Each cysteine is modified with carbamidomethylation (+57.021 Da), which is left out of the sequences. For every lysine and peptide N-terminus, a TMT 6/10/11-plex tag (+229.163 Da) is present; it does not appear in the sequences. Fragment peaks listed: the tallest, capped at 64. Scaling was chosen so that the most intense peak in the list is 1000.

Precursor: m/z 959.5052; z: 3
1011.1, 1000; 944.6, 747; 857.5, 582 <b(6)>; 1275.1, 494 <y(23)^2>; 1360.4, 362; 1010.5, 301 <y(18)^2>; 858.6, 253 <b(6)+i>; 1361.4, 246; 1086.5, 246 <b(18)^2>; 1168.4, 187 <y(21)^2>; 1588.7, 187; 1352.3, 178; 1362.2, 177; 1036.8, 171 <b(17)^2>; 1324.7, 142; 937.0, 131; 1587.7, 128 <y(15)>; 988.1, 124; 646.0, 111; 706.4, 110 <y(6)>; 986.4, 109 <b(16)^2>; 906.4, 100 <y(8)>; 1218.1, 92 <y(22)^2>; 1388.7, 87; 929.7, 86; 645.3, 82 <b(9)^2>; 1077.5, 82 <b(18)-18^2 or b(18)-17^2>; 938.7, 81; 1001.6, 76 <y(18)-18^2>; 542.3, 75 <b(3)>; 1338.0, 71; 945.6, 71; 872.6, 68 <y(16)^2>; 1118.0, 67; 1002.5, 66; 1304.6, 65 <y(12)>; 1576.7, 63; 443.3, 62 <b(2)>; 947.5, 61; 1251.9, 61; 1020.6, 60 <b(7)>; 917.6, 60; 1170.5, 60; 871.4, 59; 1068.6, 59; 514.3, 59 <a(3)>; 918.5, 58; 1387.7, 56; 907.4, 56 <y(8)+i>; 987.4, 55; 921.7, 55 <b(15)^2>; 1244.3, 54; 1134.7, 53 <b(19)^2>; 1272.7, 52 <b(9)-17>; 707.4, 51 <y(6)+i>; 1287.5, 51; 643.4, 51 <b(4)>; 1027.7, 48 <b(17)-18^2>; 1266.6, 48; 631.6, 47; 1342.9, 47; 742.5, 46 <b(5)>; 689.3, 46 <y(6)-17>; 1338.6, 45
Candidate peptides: {"VNVTVDYIRPAS[Formyl]PATETVPAFSER": "80%"}
Observed mass: 2875.494 Da

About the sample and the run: Sample source (organism): Homo sapiens. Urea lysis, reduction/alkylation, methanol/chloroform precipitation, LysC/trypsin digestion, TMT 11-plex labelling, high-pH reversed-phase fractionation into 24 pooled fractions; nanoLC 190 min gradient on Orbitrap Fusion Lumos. Sample details: run type: fraction series; strain: Jurkat; material: cells; health: T-cell acute lymphoblastic leukemia cell line; time: 4 hours; tmt channels: vehicle (DMSO) x3, ALV1 1 µM, ALV2 1 µM; fraction: 5. The protein sample was treated with trypsin for digestion. Setup: Orbitrap Fusion Lumos, CID. The fragment scans are low resolution (about ±0.5 m/z).